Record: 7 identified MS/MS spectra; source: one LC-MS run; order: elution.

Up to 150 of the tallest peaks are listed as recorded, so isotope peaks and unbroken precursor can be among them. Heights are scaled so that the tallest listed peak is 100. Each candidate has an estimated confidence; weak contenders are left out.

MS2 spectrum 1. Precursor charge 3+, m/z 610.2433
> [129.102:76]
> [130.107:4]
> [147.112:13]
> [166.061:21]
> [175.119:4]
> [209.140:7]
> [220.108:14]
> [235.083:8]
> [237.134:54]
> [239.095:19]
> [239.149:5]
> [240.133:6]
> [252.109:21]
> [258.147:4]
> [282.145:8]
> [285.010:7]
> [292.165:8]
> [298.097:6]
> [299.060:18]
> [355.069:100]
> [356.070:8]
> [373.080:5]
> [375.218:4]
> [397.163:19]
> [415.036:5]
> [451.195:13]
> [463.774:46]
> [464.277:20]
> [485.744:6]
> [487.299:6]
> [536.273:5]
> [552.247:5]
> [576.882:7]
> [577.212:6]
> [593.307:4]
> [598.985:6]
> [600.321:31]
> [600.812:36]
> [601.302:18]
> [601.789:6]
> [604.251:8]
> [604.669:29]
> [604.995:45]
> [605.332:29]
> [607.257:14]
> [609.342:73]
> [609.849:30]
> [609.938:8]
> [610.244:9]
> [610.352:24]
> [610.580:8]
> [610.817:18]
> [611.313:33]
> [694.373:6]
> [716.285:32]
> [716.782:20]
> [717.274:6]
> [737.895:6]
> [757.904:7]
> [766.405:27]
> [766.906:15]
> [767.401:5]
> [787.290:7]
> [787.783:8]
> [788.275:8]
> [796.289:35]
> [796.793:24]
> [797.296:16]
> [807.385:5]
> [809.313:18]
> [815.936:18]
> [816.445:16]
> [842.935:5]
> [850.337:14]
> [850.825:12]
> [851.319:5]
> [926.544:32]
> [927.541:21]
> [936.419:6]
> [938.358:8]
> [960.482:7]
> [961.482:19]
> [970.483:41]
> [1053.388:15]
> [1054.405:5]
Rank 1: VHC(+57.02)PSGHDESDC(+57.02)GSGAR with an M+1 precursor
Confidence in the match: fairly high
Order not fixed by the main ion series: P4-H7, S10-D11, C12-A16
Explained peaks: y1+ (175.119); y6+ (607.257); y8+ (809.313); y9+ (938.358); y10+ (1053.388); y14++ (716.285); y15++ (796.289); y16+++ (576.882); b2+ (237.134); b3+ (397.163); y15-H2O++ (787.290); y15-NH3++ (787.783); a2+ (209.140); y16+++ iso1 (577.212); y14++ iso1 (716.782); y15++ iso1 (796.793); y15++ iso2 (797.296)

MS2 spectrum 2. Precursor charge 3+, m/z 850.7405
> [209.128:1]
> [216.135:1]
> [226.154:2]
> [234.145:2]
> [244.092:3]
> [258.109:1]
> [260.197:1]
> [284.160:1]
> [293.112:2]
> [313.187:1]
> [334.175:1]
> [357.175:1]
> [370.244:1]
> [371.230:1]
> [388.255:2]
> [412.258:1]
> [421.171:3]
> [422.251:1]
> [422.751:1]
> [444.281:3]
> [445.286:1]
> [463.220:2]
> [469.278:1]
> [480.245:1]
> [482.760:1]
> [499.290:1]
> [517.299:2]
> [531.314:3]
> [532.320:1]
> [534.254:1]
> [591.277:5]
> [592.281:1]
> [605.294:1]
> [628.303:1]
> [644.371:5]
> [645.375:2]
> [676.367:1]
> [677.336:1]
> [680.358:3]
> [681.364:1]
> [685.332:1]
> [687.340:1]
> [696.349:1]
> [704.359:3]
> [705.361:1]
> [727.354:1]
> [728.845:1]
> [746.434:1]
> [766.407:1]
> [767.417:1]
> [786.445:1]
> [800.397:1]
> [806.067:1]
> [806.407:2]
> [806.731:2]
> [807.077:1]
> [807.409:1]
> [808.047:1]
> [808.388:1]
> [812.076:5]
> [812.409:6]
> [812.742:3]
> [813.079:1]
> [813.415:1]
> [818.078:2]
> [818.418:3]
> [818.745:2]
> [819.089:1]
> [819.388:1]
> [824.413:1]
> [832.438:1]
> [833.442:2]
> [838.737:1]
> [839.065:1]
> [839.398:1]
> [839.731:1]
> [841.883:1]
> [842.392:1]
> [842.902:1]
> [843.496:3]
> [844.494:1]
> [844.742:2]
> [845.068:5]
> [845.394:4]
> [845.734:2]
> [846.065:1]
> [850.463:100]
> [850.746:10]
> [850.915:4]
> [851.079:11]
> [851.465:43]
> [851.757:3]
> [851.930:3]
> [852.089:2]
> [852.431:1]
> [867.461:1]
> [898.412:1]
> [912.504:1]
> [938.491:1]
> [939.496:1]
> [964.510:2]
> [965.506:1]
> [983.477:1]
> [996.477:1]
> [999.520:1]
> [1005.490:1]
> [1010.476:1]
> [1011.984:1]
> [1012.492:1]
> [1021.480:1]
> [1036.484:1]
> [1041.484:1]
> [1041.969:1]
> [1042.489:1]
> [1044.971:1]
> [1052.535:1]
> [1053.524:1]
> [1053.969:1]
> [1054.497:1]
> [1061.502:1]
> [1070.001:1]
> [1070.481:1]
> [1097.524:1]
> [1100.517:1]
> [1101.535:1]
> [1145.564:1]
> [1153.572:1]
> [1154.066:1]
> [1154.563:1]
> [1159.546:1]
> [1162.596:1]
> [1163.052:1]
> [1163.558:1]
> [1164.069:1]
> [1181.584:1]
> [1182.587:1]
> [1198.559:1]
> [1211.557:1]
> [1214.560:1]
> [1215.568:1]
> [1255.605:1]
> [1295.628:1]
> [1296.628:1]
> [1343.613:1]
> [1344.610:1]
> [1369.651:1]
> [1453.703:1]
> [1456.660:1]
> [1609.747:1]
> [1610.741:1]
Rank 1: KPSVGPAETANENGTSS(+79.97)PSKSPLSK
Confidence in the match: fairly high
Close rivals: KPSVGPAETANENGTS(+79.97)SPSKSPLSK (very low)
The peaks do not settle the modification site.
Order not fixed by the main ion series: P6-E8, S19-K20, P22-L23, S24-K25
Explained peaks, assuming the first: y2+ (234.145); y4+ (444.281); y5+ (531.314); y7+ (746.434); y8+ (843.496); y8++ (422.251); y9+ (1010.476); y10+ (1097.524); y11+ (1198.559); y12+ (1255.605); y12++ (628.303); y13+ (1369.651); y13++ (685.332); y16++ (842.392); y20++ (1041.484); y21++ (1070.001); y23++ (1163.052); y24++ (1211.557); y24+++ (808.047); b2+ (226.154); b3+ (313.187); b4+ (412.258); b5+ (469.278); b8+ (766.407); b9+ (867.461); b10+ (938.491); b11+ (1052.535); b12+ (1181.584); b13+ (1295.628); b15+ (1453.703); b15++ (727.354); b21++ (1053.969); y2-H2O+ (216.135); y9-H3PO4+ (912.504); y11-NH3++ (591.277); y24-H3PO4++ (1162.596); b2-NH3+ (209.128); b12-H2O+ (1163.558); b17-H3PO4+ (1609.747); b21-H2O++ (1044.971); b22-H3PO4++ (1053.524); b24-H3PO4++ (1153.572); precursor-H3PO4+++ (818.078); precursor-H2O+++ (844.742); precursor-NH3+++ (845.068); precursor+++ (850.746); int(NE) (244.092); int(PSV) (284.160); y8++ iso1 (422.751); y4+ iso1 (445.286); y5+ iso1 (532.320); b8+ iso1 (767.417); y24+++ iso1 (808.388); precursor-H3PO4+++ iso1 (818.418); y8+ iso1 (844.494); precursor+++ iso1 (851.079); b10+ iso1 (939.496); b24-H3PO4++ iso1 (1154.066); b24-H3PO4++ iso2 (1154.563); b12+ iso1 (1182.587); b13+ iso1 (1296.628); b17-H3PO4+ iso1 (1610.741)

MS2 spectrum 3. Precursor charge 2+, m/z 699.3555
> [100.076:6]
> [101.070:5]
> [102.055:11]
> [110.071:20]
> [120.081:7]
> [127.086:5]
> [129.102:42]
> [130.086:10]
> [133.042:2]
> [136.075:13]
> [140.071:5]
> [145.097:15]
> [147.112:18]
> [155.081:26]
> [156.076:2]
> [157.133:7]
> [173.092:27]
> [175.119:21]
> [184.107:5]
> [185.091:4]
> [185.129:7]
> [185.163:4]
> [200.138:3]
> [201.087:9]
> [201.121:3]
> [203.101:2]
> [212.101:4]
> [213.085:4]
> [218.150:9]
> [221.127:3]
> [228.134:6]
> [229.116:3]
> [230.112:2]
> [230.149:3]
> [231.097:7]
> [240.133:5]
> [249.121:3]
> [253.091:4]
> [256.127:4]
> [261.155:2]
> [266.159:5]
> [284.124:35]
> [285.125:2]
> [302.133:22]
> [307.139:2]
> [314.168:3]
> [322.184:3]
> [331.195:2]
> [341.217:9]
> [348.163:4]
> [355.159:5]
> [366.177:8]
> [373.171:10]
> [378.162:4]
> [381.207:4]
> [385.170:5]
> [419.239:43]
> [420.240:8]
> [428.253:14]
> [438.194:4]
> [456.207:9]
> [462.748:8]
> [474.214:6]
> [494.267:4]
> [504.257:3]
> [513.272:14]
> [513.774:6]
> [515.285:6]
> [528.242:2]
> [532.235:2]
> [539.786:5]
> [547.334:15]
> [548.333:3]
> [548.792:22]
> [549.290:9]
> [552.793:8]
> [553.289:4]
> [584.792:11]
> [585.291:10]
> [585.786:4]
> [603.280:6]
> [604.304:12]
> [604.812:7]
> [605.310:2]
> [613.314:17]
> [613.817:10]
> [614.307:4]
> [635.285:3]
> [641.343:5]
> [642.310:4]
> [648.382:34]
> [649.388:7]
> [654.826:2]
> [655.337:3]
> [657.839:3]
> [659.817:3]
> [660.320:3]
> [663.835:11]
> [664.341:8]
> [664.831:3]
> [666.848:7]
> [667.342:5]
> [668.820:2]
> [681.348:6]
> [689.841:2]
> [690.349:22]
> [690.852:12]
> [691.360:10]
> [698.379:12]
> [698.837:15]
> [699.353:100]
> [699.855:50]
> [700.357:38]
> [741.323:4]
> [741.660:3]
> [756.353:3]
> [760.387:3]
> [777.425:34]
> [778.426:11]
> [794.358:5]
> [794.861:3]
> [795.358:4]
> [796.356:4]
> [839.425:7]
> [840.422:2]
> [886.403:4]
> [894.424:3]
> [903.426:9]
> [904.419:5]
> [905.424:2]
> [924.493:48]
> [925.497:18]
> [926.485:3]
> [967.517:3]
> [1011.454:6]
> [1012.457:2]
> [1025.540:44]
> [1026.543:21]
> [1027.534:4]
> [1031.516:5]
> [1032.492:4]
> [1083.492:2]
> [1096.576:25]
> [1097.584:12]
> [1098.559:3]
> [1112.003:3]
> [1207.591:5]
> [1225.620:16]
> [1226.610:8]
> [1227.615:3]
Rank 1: ATEATFETKPFR
Confidence in the match: high
Specificity: one end was not made by the enzyme | Order not fixed by the main ion series: none
Explained peaks: y1+ (175.119); y2+ (322.184); y3+ (419.239); y4+ (547.334); y5+ (648.382); y6+ (777.425); y7+ (924.493); y7++ (462.748); y8+ (1025.540); y8++ (513.272); y9+ (1096.576); y9++ (548.792); y10+ (1225.620); y10++ (613.314); y11++ (663.835); b2+ (173.092); b3+ (302.133); b4+ (373.171); b5+ (474.214); y9-H2O++ (539.786); y10-H2O++ (604.304); y11-H2O++ (654.826); b2-H2O+ (155.081); b3-H2O+ (284.124); b4-H2O+ (355.159); b5-H2O+ (456.207); b6-H2O+ (603.280); a2+ (145.097); precursor-H2O++ (690.349); precursor++ (699.353); int(EA) (201.087); int(TE-CO) (203.101); int(TE-H2O) (213.085); int(TF-CO) (221.127); int(TK) (230.149); int(TE) (231.097); int(TF) (249.121); int(TFE) (378.162); immonium E (102.055); immonium F (120.081); b3-H2O+ iso1 (285.125); y3+ iso1 (420.240); y8++ iso1 (513.774); y4+ iso1 (548.333); y9++ iso1 (549.290); y10++ iso1 (613.817); y5+ iso1 (649.388); y11++ iso1 (664.341); precursor-H2O++ iso1 (690.852); precursor++ iso1 (699.855); precursor++ iso2 (700.357); y6+ iso1 (778.426); y7+ iso1 (925.497); y8+ iso1 (1026.543); y9+ iso1 (1097.584)

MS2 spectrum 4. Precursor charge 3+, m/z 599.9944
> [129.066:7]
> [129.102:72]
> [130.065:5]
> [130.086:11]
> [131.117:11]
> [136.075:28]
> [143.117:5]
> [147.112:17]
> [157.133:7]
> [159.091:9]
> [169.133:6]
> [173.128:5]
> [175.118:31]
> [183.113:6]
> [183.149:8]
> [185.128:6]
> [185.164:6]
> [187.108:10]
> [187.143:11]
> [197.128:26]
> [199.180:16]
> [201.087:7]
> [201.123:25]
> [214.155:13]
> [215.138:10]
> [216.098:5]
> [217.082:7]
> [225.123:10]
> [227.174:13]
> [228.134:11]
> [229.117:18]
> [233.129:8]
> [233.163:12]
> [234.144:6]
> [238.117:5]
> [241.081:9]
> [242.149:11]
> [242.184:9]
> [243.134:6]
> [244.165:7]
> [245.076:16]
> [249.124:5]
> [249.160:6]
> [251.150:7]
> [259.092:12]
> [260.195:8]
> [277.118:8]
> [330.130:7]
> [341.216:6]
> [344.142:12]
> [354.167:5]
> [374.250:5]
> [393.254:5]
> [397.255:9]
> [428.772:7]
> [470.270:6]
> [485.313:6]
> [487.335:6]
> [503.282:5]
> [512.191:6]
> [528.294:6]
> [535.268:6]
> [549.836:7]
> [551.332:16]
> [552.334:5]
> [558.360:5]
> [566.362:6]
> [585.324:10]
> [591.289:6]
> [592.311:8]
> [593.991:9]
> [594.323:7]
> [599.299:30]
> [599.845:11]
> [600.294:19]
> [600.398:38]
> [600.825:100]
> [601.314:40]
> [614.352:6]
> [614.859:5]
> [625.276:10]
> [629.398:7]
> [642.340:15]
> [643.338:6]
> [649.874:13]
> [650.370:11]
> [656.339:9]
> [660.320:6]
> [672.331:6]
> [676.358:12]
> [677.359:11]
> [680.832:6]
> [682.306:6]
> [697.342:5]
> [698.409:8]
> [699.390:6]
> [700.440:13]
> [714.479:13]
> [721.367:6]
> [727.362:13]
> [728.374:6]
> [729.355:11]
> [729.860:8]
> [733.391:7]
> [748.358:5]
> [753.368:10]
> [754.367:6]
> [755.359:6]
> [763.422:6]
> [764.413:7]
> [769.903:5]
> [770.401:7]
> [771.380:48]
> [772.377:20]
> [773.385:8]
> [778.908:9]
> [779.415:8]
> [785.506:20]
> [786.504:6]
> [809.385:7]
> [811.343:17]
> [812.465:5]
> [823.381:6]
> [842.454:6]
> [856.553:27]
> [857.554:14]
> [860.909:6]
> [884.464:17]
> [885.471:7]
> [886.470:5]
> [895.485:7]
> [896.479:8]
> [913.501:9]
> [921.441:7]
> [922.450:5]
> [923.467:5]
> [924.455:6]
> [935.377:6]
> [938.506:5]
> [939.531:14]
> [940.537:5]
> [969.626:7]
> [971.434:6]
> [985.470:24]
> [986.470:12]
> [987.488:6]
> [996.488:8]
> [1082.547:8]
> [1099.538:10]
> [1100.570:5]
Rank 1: IKDEVLNTIENMHLK with an M+1 precursor
Confidence in the match: high
Order not fixed by the main ion series: D3-V5
Explained peaks: y1+ (147.112); y2+ (260.195); y3+ (397.255); y4+ (528.294); y5+ (642.340); y6+ (771.380); y7+ (884.464); y9+ (1099.538); y14++ (842.454); b2+ (242.184); b5+ (585.324); b6+ (698.409); b7+ (812.465); b8+ (913.501); y1-H2O+ (129.102); y1-NH3+ (130.086); y6-H2O+ (753.368); y9-NH3+ (1082.547); b8-H2O+ (895.485); b8-NH3+ (896.479); precursor-NH3+++ (593.991); int(DEV) (344.142); int(ENMH) (512.191); precursor-NH3+++ iso1 (594.323); y5+ iso1 (643.338); y6-H2O+ iso1 (754.367); y6+ iso1 (772.377); y6+ iso2 (773.385); y7+ iso1 (885.471); y7+ iso2 (886.470)

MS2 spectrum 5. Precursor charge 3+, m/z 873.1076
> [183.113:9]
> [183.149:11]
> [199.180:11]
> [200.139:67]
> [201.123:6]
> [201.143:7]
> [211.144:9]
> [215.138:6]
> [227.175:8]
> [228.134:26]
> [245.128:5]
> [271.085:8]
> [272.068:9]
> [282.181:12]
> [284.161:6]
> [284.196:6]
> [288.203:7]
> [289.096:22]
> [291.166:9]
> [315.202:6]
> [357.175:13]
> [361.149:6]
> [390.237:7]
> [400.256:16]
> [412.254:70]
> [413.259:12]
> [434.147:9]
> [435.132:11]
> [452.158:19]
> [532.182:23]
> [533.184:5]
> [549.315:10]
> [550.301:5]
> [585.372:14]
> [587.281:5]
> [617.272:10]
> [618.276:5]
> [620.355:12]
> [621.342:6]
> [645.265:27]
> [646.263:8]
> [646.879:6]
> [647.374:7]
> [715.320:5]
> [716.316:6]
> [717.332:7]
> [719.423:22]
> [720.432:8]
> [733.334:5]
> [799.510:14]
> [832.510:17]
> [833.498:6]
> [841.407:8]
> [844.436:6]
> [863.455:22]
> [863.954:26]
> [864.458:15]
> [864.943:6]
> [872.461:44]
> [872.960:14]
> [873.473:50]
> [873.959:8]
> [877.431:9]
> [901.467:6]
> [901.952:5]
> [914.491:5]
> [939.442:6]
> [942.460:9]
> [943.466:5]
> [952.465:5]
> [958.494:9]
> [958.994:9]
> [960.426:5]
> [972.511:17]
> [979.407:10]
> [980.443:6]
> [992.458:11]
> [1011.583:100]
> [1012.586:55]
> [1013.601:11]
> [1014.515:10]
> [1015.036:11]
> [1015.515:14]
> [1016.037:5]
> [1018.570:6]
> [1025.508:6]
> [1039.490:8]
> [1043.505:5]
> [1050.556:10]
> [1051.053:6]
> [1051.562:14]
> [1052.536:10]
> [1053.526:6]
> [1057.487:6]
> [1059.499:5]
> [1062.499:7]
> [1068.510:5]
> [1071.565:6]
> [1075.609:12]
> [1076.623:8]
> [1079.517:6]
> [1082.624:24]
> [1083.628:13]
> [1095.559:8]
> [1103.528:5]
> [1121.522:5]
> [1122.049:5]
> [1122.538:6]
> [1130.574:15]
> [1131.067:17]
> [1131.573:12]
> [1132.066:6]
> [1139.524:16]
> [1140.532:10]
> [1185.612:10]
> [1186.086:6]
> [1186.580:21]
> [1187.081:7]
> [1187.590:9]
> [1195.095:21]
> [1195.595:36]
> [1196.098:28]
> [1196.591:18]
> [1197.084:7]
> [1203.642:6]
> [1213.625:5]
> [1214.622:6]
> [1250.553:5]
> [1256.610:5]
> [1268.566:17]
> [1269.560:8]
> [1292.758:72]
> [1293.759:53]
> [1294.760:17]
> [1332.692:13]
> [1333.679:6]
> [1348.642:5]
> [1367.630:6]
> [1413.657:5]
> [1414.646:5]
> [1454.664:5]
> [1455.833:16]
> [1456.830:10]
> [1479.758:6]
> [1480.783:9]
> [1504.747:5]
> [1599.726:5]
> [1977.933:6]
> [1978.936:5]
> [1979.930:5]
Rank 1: NIEC(+57.02)AIIDHAFEQGWIVAHPPAK with an M+1 precursor
Confidence in the match: high
Order not fixed by the main ion series: N1-I2, H9-A10, P21-K23
Explained peaks: y3+ (315.202); y4+ (412.254); y5+ (549.315); y6+ (620.355); y7+ (719.423); y8+ (832.510); y9+ (1018.570); y10+ (1075.609); y11+ (1203.642); y12+ (1332.692); y13+ (1479.758); y15++ (844.436); y16++ (901.952); y17++ (958.494); y18++ (1015.036); y19++ (1050.556); y20++ (1130.574); y21++ (1195.095); b2+ (228.134); b3+ (357.175); b12+ (1413.657); y2-NH3+ (201.123); y20-NH3++ (1122.049); y21-H2O++ (1186.086); y21-NH3++ (1186.580); b18-H2O++ (1025.508); a2+ (200.139); int(IVA) (284.196); a2+ iso1 (201.143); y4+ iso1 (413.259); y7+ iso1 (720.432); y17++ iso1 (958.994); y19++ iso1 (1051.053); y19++ iso2 (1051.562); y20++ iso1 (1131.067); y20++ iso2 (1131.573); y20++ iso3 (1132.066); y21-NH3++ iso1 (1187.081); y21-NH3++ iso2 (1187.590); y21++ iso1 (1195.595); y21++ iso2 (1196.098); y21++ iso3 (1196.591)

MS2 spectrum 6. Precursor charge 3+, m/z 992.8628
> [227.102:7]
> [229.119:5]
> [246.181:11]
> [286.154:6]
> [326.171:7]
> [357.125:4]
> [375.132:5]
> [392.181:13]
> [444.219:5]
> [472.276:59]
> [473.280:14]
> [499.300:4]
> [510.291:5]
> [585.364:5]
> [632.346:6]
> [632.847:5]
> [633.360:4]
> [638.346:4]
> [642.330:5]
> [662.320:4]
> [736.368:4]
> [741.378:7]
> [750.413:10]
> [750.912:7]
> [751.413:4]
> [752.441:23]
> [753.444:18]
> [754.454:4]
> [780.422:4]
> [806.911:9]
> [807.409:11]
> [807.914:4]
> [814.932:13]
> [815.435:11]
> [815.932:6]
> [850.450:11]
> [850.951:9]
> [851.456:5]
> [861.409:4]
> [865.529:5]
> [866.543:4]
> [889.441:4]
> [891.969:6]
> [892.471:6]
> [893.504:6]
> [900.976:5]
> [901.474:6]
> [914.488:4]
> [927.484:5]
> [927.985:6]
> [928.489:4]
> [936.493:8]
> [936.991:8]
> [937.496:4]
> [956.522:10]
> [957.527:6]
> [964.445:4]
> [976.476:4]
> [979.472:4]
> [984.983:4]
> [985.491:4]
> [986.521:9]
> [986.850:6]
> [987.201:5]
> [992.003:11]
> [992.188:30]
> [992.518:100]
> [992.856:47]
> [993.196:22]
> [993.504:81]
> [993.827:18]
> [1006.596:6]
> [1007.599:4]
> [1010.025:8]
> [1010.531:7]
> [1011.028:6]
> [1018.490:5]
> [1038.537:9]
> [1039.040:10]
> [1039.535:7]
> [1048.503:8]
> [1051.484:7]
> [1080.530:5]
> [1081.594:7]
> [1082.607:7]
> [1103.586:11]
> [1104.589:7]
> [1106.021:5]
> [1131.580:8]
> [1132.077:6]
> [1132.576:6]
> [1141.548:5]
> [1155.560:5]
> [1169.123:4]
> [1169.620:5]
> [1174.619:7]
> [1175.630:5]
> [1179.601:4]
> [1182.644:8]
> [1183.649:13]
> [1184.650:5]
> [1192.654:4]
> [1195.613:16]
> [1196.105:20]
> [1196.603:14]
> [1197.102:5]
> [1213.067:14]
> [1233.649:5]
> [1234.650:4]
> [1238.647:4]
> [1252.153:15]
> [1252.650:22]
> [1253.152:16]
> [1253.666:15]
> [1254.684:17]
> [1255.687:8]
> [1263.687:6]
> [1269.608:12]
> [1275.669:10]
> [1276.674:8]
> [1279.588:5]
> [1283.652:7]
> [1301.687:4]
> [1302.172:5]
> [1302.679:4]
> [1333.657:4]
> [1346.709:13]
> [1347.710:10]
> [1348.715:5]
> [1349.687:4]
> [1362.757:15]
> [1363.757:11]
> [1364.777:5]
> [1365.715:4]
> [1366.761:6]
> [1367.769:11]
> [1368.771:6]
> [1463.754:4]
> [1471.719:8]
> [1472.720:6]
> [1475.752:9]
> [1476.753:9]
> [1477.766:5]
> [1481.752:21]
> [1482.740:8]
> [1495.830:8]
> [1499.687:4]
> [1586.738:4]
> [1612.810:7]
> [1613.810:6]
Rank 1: KLMHQAALLGEAVHEATAFGWQIPEVK with an M+2 precursor
Confidence in the match: high
Order not fixed by the main ion series: K1-M3, G10-E11, P24-E25, V26-K27
Explained peaks: y2+ (246.181); y4+ (472.276); y5+ (585.364); y8+ (956.522); y9+ (1103.586); y10+ (1174.619); y11+ (1275.669); y12+ (1346.709); y13+ (1475.752); y14+ (1612.810); y14++ (806.911); y16++ (891.969); y18++ (984.983); y22++ (1169.123); y24++ (1301.687); b4+ (510.291); b5+ (638.346); b7+ (780.422); b8+ (893.504); b9+ (1006.596); b11+ (1192.654); b12+ (1263.687); b12++ (632.346); b13+ (1362.757); b14++ (750.413); b15++ (814.932); b16++ (850.450); b17++ (900.976); b18++ (936.493); b19++ (1010.025); b20++ (1038.537); b21++ (1131.580); b22++ (1195.613); b23++ (1252.153); y18-NH3++ (976.476); b18-H2O++ (927.484); precursor-NH3+++ (986.521); precursor+++ (992.188); int(PE) (227.102); int(EV) (229.119); int(PEV) (326.171); y4+ iso1 (473.280); b12++ iso1 (632.847); b14++ iso1 (750.912); b14++ iso2 (751.413); y14++ iso1 (807.409); y14++ iso2 (807.914); b15++ iso1 (815.435); b15++ iso2 (815.932); b16++ iso1 (850.951); b16++ iso2 (851.456); y16++ iso1 (892.471); b17++ iso1 (901.474); b18-H2O++ iso1 (927.985); b18-H2O++ iso2 (928.489); b18++ iso1 (936.991); b18++ iso2 (937.496); y8+ iso1 (957.527); y18++ iso1 (985.491); precursor-NH3+++ iso1 (986.850); precursor+++ iso1 (992.518); precursor+++ iso2 (992.856); precursor+++ iso3 (993.196); b9+ iso1 (1007.599); b19++ iso1 (1010.531); b19++ iso2 (1011.028); b20++ iso1 (1039.040); b20++ iso2 (1039.535); y9+ iso1 (1104.589); b21++ iso1 (1132.077); b21++ iso2 (1132.576); y22++ iso1 (1169.620); y10+ iso1 (1175.630); b22++ iso1 (1196.105); b22++ iso2 (1196.603); b22++ iso3 (1197.102); b23++ iso1 (1252.650); b23++ iso2 (1253.152); y11+ iso1 (1276.674); y12+ iso1 (1347.710); y12+ iso2 (1348.715); b13+ iso1 (1363.757); y13+ iso1 (1476.753); y13+ iso2 (1477.766); y14+ iso1 (1613.810)

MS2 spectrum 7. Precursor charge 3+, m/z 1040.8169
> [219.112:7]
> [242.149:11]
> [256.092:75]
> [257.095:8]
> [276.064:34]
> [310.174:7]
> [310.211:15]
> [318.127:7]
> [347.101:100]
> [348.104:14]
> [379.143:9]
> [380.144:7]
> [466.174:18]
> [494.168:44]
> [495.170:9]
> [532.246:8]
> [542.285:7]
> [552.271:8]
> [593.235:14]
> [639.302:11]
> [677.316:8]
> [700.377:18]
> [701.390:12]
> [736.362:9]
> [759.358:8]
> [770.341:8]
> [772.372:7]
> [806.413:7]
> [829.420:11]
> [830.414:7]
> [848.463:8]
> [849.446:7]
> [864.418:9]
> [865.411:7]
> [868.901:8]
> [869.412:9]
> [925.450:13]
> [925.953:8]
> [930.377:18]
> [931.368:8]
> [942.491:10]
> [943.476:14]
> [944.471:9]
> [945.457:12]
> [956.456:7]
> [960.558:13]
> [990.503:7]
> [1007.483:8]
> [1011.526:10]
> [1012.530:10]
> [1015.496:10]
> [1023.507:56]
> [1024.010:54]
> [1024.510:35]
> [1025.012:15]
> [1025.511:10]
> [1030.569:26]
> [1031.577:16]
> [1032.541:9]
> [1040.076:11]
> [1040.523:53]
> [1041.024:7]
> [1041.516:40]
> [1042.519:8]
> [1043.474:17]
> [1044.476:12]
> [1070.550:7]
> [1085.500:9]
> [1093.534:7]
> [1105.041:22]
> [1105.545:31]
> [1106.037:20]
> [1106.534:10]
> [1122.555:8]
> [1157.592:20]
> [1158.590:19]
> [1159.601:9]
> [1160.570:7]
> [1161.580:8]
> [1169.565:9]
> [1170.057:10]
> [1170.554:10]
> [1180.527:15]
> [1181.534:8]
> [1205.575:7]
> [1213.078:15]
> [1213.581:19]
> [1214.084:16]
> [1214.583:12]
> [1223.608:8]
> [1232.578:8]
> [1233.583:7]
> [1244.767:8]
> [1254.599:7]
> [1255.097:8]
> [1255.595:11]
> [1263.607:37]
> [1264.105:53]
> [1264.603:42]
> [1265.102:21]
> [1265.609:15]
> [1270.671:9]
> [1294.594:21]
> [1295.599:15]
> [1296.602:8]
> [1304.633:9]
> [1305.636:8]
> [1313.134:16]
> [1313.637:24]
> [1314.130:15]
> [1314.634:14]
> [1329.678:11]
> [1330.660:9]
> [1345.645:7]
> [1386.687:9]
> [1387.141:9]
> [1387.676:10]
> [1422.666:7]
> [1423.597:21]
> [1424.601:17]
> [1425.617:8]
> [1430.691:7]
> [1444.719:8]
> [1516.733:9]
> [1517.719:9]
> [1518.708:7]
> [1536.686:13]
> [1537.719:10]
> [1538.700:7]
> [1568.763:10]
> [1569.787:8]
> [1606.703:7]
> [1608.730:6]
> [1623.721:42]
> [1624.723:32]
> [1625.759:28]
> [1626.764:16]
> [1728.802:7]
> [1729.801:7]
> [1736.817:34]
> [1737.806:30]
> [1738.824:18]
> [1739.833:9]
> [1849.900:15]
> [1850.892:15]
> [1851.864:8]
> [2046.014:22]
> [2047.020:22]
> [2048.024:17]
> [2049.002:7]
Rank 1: DC(+57.02)AFVTSEYPVILSIENHLC(+57.02)MSNQYK with an M+2 precursor
Confidence in the match: high
Order not fixed by the main ion series: D1-C2, P10-V11, E16-N17, N23-Q24, Y25-K26
Explained peaks: y2+ (310.174); y4+ (552.271); y5+ (639.302); y6+ (770.341); y7+ (930.377); y8+ (1043.474); y9+ (1180.527); y11+ (1423.597); y12+ (1536.686); y13+ (1623.721); y14+ (1736.817); y14++ (868.901); y15+ (1849.900); y15++ (925.450); y17+ (2046.014); y17++ (1023.507); y18++ (1105.041); y19++ (1169.565); y20++ (1213.078); y21++ (1263.607); y22++ (1313.134); y23++ (1386.687); b2+ (276.064); b3+ (347.101); b4+ (494.168); b5+ (593.235); y13-NH3+ (1606.703); y19-H2O++ (1160.570); y21-H2O++ (1254.599); y22-NH3++ (1304.633); a4+ (466.174); int(AF) (219.112); int(PVI) (310.211); int(TSE) (318.127); int(C(+57.02)AF) (379.143); int(SEY) (380.144); b3+ iso1 (348.104); b4+ iso1 (495.170); y15++ iso1 (925.953); y17++ iso1 (1024.010); y17++ iso2 (1024.510); y17++ iso3 (1025.012); y8+ iso1 (1044.476); y18++ iso1 (1105.545); y18++ iso2 (1106.037); y18++ iso3 (1106.534); y19++ iso1 (1170.057); y19++ iso2 (1170.554); y9+ iso1 (1181.534); y20++ iso1 (1213.581); y20++ iso2 (1214.084); y20++ iso3 (1214.583); y21-H2O++ iso1 (1255.097); y21-H2O++ iso2 (1255.595); y21++ iso1 (1264.105); y21++ iso2 (1264.603); y21++ iso3 (1265.102); y22++ iso1 (1313.637); y22++ iso2 (1314.130); y22++ iso3 (1314.634); y11+ iso1 (1424.601); y13+ iso1 (1624.723); y14+ iso1 (1737.806); y14+ iso2 (1738.824); y14+ iso3 (1739.833); y15+ iso1 (1850.892); y17+ iso1 (2047.020); y17+ iso2 (2048.024)

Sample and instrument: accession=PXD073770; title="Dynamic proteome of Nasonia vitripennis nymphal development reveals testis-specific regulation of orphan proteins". Source organism: Nasonia vitripennis. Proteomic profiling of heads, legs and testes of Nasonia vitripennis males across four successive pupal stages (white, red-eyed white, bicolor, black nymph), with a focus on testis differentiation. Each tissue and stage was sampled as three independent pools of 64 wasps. For digestion, trypsin was used. Which instrument? Q Exactive HF.